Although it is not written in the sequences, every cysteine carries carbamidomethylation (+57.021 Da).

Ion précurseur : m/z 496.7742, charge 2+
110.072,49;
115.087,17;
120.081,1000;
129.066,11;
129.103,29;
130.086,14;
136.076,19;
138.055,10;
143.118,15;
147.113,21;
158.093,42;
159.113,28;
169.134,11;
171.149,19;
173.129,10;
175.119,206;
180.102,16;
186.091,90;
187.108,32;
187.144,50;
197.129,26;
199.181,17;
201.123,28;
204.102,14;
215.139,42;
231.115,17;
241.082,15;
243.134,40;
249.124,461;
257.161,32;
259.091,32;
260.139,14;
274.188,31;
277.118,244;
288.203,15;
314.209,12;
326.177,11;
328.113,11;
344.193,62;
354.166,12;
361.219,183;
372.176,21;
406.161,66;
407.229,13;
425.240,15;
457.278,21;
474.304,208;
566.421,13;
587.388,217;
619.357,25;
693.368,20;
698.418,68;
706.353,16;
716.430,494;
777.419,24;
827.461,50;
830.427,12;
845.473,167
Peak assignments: 175.119 is y1, 274.188 is y2, 361.219 is y3, 474.304 is y4, 587.388 is y5, 716.430 is y6, 845.473 is y7, 277.118 is b2, 406.161 is b3, 158.093 is y1-17, 257.161 is y2-17, 344.193 is y3-17, 457.278 is y4-17, 698.418 is y6-18, 827.461 is y7-18, 249.124 is a2, 159.113 is SV-28 internal, 173.129 is IS-28 internal, 187.108 is SV internal, 201.123 is IS internal, 215.139 is EL-28 internal, 241.082 is EE-18 internal, 243.134 is EL internal, 259.091 is EE internal, 314.209 is LIS internal, 354.166 is EEL-18 internal, 372.176 is EEL internal, 120.081 is Imm-F
Candidate peptides:
1. FEELISVR | high, 99%
Elemental formula: C45H73N11O14 | Precursor mass error: +0.0 ppm | Cleavages seen: 7 of 7 | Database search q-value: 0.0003 | Organism: Spodoptera frugiperda

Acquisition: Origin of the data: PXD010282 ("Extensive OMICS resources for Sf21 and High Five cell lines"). Organisms in this study: Spodoptera frugiperda and Trichoplusia ni. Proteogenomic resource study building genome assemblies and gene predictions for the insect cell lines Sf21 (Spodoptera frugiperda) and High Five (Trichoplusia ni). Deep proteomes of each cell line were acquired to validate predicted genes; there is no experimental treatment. Conditions of this sample: strain: Sf21; material: cells; extract: tryptic peptides, high pH reversed-phase prefractionated; method: MaxQuant Andromeda peak list, HCD FTMS. The proteins were cleaved with trypsin. These are deconvoluted peaks, so an ion of higher charge, the precursor included, can appear at its 1+ m/z.